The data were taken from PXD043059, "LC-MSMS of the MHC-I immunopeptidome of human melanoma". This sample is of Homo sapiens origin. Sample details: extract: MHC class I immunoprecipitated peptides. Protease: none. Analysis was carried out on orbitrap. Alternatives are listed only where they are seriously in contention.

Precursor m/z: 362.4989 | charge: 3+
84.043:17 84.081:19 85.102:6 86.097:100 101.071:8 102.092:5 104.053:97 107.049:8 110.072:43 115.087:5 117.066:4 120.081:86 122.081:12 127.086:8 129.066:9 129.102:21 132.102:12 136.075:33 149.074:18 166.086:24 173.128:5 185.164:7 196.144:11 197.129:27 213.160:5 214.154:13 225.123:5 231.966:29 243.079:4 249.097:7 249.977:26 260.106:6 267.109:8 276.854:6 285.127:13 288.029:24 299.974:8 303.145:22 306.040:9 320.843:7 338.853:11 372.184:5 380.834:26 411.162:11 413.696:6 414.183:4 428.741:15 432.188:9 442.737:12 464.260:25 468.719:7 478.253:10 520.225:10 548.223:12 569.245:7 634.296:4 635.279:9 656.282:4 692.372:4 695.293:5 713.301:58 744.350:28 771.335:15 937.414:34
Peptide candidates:
1. MQIGSHEHF (confidence 0.99)
Calculated monoisotopic mass: 1084.4760 Da; Explained intensity: 50%; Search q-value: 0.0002; Species: Homo sapiens; Observed mass: 1084.475 Da; Order not fixed by the main ion series: M1-Q2
Peak assignments: 86.097: imm. L/I, 104.053: imm. M, 120.081: imm. F, 713.301: y6, 110.072: imm. H, 937.414: y8-17, 166.086: y1, 303.145: y2, 285.127: y4^2, 411.162: GSHE internal, 432.188: y3, 267.109: HE internal, 101.071: imm. Q, 468.719: y8-18^2, 249.097: HE-18 internal, 569.245: y4, 413.696: y7^2, 260.106: b2, 695.293: y6-18, 243.079: b2-17, 656.282: y5